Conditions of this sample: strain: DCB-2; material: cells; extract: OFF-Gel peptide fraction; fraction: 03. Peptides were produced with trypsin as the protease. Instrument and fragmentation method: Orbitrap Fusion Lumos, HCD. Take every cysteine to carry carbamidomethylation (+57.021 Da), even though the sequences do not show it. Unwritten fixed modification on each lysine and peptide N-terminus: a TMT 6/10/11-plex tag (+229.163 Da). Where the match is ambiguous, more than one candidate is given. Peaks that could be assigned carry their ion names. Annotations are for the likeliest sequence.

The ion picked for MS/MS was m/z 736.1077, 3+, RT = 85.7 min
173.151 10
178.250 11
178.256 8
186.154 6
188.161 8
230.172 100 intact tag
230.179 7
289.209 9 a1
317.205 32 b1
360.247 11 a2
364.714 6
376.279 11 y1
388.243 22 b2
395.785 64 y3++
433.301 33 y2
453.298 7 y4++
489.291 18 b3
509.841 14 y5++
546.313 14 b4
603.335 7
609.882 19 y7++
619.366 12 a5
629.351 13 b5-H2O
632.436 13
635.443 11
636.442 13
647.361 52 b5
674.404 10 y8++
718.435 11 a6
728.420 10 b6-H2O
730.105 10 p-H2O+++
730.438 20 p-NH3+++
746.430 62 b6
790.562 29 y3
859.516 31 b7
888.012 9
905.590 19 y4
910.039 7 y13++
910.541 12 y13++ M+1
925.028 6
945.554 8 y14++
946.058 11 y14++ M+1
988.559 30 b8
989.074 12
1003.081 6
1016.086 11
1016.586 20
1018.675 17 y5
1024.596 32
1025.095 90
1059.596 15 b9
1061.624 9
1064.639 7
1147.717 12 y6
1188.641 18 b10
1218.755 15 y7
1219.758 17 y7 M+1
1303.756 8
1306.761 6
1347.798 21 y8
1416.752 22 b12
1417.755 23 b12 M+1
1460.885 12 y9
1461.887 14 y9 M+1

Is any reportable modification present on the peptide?
Modifications to report: none.

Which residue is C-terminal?
Residue: lysine (K).

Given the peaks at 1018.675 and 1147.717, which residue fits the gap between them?
That is a gap of 129.042, so it matches glutamate (E) (residue mass 129.043).

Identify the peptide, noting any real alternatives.
SATGTVIEAELDKGK [very strong]

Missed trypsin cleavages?
1, C-terminal to K13.

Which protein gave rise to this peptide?
Translation initiation factor IF-2 (infB, Q24UI6), residues 646 to 660.

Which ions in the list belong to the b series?
b1, b2, b3, b4, b5, b6, b7, b8, b9, b10 and b12.

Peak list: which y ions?
y1, y2, y3, y4, y5, y6, y7, y8, y9, y13 and y14.